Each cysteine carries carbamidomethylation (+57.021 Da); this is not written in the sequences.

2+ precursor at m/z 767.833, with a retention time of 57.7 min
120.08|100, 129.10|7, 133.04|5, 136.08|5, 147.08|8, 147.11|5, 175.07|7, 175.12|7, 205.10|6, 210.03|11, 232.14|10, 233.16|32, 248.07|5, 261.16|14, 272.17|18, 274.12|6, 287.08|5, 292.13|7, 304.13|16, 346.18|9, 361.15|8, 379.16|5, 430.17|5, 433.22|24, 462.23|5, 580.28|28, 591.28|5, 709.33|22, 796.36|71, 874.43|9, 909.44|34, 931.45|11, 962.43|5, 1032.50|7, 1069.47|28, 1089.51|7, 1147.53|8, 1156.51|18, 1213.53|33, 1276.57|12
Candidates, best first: {"SSFGSCLSEFSNGR": 0.99}
Modified residues: only the fixed ones
Formula: C63H95N19O24S
Intensity explained: 73%
Bond coverage: 12 of 13
From protein: Actin-related protein 2/3 complex subunit (PLOB_00043418, A0ABN8PHK3)
Species: Porites lobata
Precursor neutral mass: 1533.651 Da
Order not shown by the fragments: none
Ion assignments: Imm-F = 120.08 | Imm-C(cam) = 133.04 | a2 = 147.08 | b2 = 175.07 | y1 = 175.12 | int FG = 205.10 | y2 = 232.14 | int SC = 248.07 | int CL = 274.12 | int SFG = 292.13 | b3-H2O = 304.13 | y3 = 346.18 | b4-H2O = 361.15 | b4 = 379.16 | y4 = 433.22 | y5 = 580.28 | y6 = 709.33 | y7 = 796.36 | y8 = 909.44 | y9 = 1069.47 | y10 = 1156.51 | y11 = 1213.53

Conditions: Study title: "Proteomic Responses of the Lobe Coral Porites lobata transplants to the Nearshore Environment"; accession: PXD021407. Sample: Porites lobata. Experimental condition: material: coral fragment; extract: host S9 post-mitochondrial protein fraction, tryptic digest. Digestion enzyme: trypsin. Acquisition details: instrument Q Exactive, fragmentation HCD.